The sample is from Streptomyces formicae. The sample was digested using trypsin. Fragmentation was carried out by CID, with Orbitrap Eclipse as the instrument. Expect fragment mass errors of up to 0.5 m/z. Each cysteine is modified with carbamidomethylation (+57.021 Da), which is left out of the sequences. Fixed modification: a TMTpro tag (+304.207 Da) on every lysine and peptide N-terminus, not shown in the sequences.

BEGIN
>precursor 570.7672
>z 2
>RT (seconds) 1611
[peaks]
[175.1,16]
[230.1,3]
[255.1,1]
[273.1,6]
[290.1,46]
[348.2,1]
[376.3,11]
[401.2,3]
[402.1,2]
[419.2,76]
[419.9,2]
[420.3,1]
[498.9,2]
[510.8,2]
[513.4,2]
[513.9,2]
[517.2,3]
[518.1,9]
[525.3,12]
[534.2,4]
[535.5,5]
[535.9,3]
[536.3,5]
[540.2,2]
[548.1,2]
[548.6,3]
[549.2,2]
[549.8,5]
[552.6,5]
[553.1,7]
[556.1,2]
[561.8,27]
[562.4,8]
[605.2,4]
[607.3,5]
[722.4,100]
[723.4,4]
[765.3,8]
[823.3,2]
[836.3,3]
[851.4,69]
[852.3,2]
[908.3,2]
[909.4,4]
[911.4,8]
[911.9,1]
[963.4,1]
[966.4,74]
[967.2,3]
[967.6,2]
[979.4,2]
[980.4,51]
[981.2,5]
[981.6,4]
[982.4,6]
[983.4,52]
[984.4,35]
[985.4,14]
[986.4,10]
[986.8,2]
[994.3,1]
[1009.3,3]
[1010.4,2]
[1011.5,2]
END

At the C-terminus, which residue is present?
Arginine (R).

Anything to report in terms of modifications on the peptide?
No.

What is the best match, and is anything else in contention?
ACADEDR (99%)

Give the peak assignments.
175.1 is y1, 273.1 is y2-NH3, 290.1 is y2, 376.3 is b1, 401.2 is y3-H2O, 419.2 is y3, 517.2 is y4-NH3, 534.2 is y4, 536.3 is b2, 561.8 is parent-H2O 2+, 605.2 is y5, 607.3 is b3, 722.4 is b4, 723.4 is b4 13C, 765.3 is y6, 851.4 is b5, 852.3 is b5 13C, 966.4 is b6

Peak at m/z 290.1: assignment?
The annotation at m/z 290.1 is y2, which stands for the last 2 residues (DR), charge 1+.

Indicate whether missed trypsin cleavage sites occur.
It has none.

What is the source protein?
DUF306 domain-containing protein (KY5_3889c, A0A291QBP1), residues 110 to 116.